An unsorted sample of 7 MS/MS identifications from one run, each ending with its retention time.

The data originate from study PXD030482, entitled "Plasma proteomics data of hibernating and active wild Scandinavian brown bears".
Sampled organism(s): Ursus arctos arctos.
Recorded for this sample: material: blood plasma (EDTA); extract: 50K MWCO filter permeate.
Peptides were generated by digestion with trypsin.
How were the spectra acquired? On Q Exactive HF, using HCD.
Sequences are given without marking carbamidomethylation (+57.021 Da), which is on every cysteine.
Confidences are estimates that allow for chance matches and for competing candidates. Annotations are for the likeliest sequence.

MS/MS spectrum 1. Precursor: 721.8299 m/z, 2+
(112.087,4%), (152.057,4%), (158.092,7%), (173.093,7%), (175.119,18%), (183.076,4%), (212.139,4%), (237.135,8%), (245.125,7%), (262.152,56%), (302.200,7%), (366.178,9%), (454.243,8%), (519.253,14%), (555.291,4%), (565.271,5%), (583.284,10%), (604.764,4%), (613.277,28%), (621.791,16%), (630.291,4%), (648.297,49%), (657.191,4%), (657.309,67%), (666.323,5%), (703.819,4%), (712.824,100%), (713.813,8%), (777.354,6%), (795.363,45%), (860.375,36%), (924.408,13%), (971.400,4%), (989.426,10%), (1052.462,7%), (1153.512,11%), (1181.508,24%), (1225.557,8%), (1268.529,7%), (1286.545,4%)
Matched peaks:
| m/z | ion |
|---|---|
| 112.087 | imm R-NH3 |
| 158.092 | y1-NH3+ |
| 173.093 | a2+ |
| 175.119 | y1+ |
| 183.076 | b2-H2O+ |
| 245.125 | y2-NH3+ |
| 262.152 | y2+ |
| 454.243 | b4+ |
| 519.253 | y4+ |
| 555.291 | a5+ |
| 565.271 | b5-H2O+ |
| 583.284 | b5+ |
| 613.277 | y10-NH3++ |
| 621.791 | y10++ |
| 630.291 | y5-H2O+ |
| 648.297 | y5+ |
| 657.309 | y11++ |
| 712.824 | precursor-H2O++ |
| 777.354 | b7-H2O+ |
| 795.363 | b7+ |
| 860.375 | y7+ |
| 924.408 | b8+ |
| 971.400 | y8-H2O+ |
| 989.426 | y8+ |
| 1052.462 | b9+ |
| 1153.512 | a10+ |
| 1181.508 | b10+ |
| 1225.557 | y10-NH3+ |
Call: EAPREPDEQESR (confidence 99%)
Eluted at 17.2 min

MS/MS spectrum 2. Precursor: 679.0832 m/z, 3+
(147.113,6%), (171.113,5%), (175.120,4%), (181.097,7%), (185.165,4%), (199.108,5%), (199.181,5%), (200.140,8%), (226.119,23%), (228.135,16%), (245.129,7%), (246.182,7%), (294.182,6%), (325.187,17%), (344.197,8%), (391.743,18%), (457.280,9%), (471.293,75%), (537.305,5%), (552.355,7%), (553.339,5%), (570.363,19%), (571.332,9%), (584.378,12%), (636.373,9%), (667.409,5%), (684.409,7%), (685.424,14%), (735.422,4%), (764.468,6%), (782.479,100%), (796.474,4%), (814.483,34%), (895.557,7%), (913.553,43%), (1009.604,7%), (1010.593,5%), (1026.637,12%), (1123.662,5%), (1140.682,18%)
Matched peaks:
| m/z | ion |
|---|---|
| 147.113 | y1+ |
| 171.113 | int PT-CO |
| 181.097 | int PT-H2O |
| 199.108 | int PT |
| 200.140 | int LN-CO |
| 226.119 | int PQ |
| 228.135 | int LN |
| 245.129 | int PF |
| 246.182 | y2+ |
| 325.187 | int NIP |
| 344.197 | int PFV |
| 391.743 | y7++ |
| 457.280 | b4+ |
| 471.293 | y4+ |
| 537.305 | int PTLPQ |
| 552.355 | b5-H2O+ |
| 553.339 | b5-NH3+ |
| 570.363 | b5+ |
| 584.378 | y5+ |
| 636.373 | int PTLPQV |
| 667.409 | b6+ |
| 684.409 | int PFVLNI |
| 685.424 | y6+ |
| 764.468 | y7-H2O+ |
| 782.479 | y7+ |
| 796.474 | b7-H2O+ |
| 814.483 | b7+ |
| 895.557 | y8+ |
| 913.553 | b8+ |
| 1009.604 | y9+ |
| 1026.637 | b9+ |
| 1123.662 | b10-NH3+ |
| 1140.682 | b10+ |
Call: KLNTLPFVLNIPTLPQVK (confidence 99%)
Eluted at 41.1 min

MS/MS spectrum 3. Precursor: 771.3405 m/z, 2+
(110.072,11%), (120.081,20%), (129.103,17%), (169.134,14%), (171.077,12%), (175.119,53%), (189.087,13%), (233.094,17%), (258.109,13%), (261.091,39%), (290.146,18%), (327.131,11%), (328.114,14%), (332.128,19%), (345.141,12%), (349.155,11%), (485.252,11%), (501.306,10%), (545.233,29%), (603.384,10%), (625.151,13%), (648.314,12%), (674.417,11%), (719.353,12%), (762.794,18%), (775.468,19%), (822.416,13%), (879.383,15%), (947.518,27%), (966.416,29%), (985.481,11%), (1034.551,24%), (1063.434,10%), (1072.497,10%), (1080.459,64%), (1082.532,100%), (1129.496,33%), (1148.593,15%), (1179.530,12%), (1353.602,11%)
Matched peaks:
| m/z | ion |
|---|---|
| 120.081 | imm F |
| 171.077 | b2-H2O+ |
| 175.119 | y1+ |
| 189.087 | b2+ |
| 258.109 | b3-H2O+ |
| 345.141 | b4-H2O+ |
| 485.252 | y3+ |
| 648.314 | y4+ |
| 719.353 | y5+ |
| 879.383 | y6+ |
| 966.416 | y7+ |
| 1063.434 | y8-NH3+ |
| 1080.459 | y8+ |
| 1179.530 | y9+ |
| 1353.602 | y11+ |
Call: STSSVNSCAYFYR (confidence 99%)
Another precursor seems to contribute: MEAQPYTTMTNVR, charge 2, m/z 771.36; its peaks: b2+ 261.091, b3+ 332.128, y7+ 822.416, y8+ 985.481, y9+ 1082.532
Eluted at 25.1 min

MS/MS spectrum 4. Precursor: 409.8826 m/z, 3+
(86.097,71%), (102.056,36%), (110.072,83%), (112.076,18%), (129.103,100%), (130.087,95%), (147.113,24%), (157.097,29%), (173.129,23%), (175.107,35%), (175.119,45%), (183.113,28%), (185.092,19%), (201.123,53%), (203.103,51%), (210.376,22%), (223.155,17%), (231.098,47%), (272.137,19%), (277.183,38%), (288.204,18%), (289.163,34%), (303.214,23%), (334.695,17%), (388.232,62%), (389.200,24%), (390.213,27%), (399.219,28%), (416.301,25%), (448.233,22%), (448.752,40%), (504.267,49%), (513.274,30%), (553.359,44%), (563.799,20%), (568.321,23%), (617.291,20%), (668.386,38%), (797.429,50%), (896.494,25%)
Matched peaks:
| m/z | ion |
|---|---|
| 86.097 | imm L/I |
| 102.056 | imm E |
| 110.072 | imm H |
| 129.103 | y1-H2O+ |
| 130.087 | y1-NH3+ |
| 147.113 | y1+ |
| 175.107 | a2+ |
| 185.092 | b2-H2O+ |
| 203.103 | b2+ |
| 231.098 | int TE |
| 277.183 | y4++ |
| 303.214 | y2+ |
| 334.695 | y5++ |
| 390.213 | y6-H2O++ |
| 399.219 | y6++ |
| 416.301 | y3+ |
| 448.752 | y7++ |
| 504.267 | y8-H2O++ |
| 513.274 | y8++ |
| 553.359 | y4+ |
| 563.799 | y9++ |
| 668.386 | y5+ |
| 797.429 | y6+ |
| 896.494 | y7+ |
Call: TTEVEDHIRK (confidence 99%)
Eluted at 17.4 min

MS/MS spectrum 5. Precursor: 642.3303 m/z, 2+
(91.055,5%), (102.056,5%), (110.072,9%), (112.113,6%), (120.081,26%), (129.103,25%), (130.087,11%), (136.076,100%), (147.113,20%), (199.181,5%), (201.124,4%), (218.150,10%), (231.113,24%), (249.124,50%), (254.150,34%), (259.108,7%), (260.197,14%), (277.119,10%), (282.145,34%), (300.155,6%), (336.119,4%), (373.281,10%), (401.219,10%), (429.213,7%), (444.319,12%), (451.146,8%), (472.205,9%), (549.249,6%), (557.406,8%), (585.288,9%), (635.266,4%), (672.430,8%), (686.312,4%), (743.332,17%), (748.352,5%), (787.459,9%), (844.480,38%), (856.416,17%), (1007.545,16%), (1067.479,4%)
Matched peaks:
| m/z | ion |
|---|---|
| 102.056 | a1+ |
| 120.081 | imm F |
| 129.103 | y1-H2O+ |
| 130.087 | y1-NH3+ |
| 136.076 | imm Y |
| 147.113 | y1+ |
| 249.124 | a2+ |
| 259.108 | b2-H2O+ |
| 260.197 | y2+ |
| 277.119 | b2+ |
| 300.155 | int DIA |
| 336.119 | int YGD |
| 373.281 | y3+ |
| 444.319 | y4+ |
| 451.146 | int YGDD |
| 557.406 | y5+ |
| 672.430 | y6+ |
| 787.459 | y7+ |
| 844.480 | y8+ |
| 1007.545 | y9+ |
Call: EFYGDDIALLK (confidence 99%)
Eluted at 34.1 min

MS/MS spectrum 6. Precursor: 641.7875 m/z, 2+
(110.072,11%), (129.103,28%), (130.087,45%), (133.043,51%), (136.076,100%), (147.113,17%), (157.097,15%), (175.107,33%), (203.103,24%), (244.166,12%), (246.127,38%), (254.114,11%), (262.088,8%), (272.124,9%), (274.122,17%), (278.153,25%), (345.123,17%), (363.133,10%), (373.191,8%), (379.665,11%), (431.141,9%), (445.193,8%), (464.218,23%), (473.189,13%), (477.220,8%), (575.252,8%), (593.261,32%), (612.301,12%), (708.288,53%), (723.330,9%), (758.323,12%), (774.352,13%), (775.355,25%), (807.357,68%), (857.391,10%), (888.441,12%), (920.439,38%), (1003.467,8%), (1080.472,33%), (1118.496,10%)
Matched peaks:
| m/z | ion |
|---|---|
| 129.103 | y1-H2O+ |
| 130.087 | y1-NH3+ |
| 133.043 | imm C(cam) |
| 147.113 | y1+ |
| 175.107 | a2+ |
| 203.103 | b2+ |
| 246.127 | int CL-CO |
| 262.088 | int TC |
| 274.122 | int CL |
| 278.153 | y2+ |
| 345.123 | b3-H2O+ |
| 363.133 | b3+ |
| 373.191 | int CLV |
| 431.141 | int DEGE |
| 464.218 | y4+ |
| 575.252 | y5-H2O+ |
| 593.261 | y5+ |
| 708.288 | y6+ |
| 807.357 | y7+ |
| 920.439 | y8+ |
| 1080.472 | y9+ |
Call: TTCLVDEGEMK (confidence 99%)
Eluted at 22.8 min

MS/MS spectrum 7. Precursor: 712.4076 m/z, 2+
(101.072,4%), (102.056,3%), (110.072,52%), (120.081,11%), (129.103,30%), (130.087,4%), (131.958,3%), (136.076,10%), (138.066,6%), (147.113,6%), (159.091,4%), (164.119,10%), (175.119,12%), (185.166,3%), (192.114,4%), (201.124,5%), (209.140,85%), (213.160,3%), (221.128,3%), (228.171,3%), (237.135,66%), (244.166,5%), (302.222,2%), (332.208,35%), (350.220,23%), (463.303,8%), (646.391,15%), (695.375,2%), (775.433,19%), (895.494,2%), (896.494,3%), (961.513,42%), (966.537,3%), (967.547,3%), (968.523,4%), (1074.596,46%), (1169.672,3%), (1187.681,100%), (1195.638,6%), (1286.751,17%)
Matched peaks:
| m/z | ion |
|---|---|
| 102.056 | imm E |
| 110.072 | imm H |
| 159.091 | imm W |
| 175.119 | y1+ |
| 185.166 | int VI-CO |
| 201.124 | int SL |
| 209.140 | a2+ |
| 213.160 | int VI |
| 237.135 | b2+ |
| 332.208 | b3-H2O+ |
| 350.220 | b3+ |
| 463.303 | b4+ |
| 646.391 | y6+ |
| 775.433 | y7+ |
| 961.513 | y8+ |
| 1074.596 | y9+ |
| 1169.672 | y10-H2O+ |
| 1187.681 | y10+ |
| 1286.751 | y11+ |
Call: HVILWESASLLR (confidence 99%)
Eluted at 33.7 min